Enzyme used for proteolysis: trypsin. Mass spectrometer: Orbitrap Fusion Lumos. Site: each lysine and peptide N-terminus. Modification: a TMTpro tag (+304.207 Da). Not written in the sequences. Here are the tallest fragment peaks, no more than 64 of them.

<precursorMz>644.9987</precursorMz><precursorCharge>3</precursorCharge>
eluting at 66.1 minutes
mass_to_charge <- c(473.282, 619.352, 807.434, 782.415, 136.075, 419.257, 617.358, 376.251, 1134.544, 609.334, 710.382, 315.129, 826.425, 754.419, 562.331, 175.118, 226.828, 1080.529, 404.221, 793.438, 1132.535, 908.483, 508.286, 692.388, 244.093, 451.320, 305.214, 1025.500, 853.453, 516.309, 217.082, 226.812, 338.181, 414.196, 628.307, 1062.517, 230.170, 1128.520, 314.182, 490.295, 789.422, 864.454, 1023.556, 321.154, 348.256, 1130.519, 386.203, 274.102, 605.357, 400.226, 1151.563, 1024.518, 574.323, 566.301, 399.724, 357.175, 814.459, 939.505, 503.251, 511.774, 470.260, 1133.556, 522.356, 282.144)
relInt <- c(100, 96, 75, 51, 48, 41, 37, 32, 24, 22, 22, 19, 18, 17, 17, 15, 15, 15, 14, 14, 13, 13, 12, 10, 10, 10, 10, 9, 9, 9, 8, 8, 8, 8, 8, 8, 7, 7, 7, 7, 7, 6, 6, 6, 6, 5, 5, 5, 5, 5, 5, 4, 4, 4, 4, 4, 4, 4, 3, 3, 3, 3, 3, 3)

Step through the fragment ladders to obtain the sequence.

The 3+ precursor ion, m/z 644.9987, has neutral mass 1931.974 Da.

y-ion ladder, read starting at the C-terminus, from H2O plus a proton (19.018):
y1 175.118: +156.100 = R
y2 338.181: +163.063 = Y
y4 508.286: +170.105 = a gap that fits A + V, or G + L/I (order open)
y5 609.334: +101.048 = T
y6 710.382: +101.048 = T
y7 807.434: +97.052 = P
y8 908.483: +101.049 = T
y10 1080.529: +172.046 = a gap that fits D + G (order open)
y11 1151.563: +71.034 = A
Mass difference, last y ion to MH+: 781.42 = a gap, not read here

The b series goes from the N-terminus, and its starting value is a proton (1.007):
b1 376.251: +375.244 = A with the terminal +304.21
b2 562.331: +186.080 = W
b3 619.352: +57.021 = G
b4 782.415: +163.063 = Y
b5 853.453: +71.038 = A
b7 1025.500: +172.047 = a gap that fits D + G (order open)

Combined: AWGYA[gap 172.047]TPTT[gap 170.105]YR. These steps give only the mass of each gap.

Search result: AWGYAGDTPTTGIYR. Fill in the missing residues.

172.047: GD, 172.048 by calculation
170.105: GI, 170.106 by calculation
Peptide mass: 1931.970 Da (calculated).

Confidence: 99%
Marked peaks:
| m/z | ion |
|---|---|
| 619.352 | b3+ |
| 807.434 | y7+ |
| 782.415 | b4+ |
| 136.075 | immonium Y |
| 376.251 | b1+ |
| 1134.544 | y11-NH3+ |
| 609.334 | y5+ |
| 710.382 | y6+ |
| 754.419 | a4+ |
| 562.331 | b2+ |
| 175.118 | y1+ |
| 1080.529 | y10+ |
| 404.221 | y7++ |
| 908.483 | y8+ |
| 508.286 | y4+ |
| 244.093 | AGD internal |
| 305.214 | tag ion |
| 1025.500 | b7+ |
| 853.453 | b5+ |
| 217.082 | DT internal |
| 338.181 | y2+ |
| 1062.517 | y10-H2O+ |
| 789.422 | y7-H2O+ |
| 321.154 | y2-NH3+ |
| 348.256 | a1+ |
| 274.102 | GDT internal |
| 1151.563 | y11+ |
| 357.175 | PTTG internal |
| 503.251 | y9-H2O++ |
| 470.260 | PTTGI internal |
| 1133.556 | y11-H2O+ |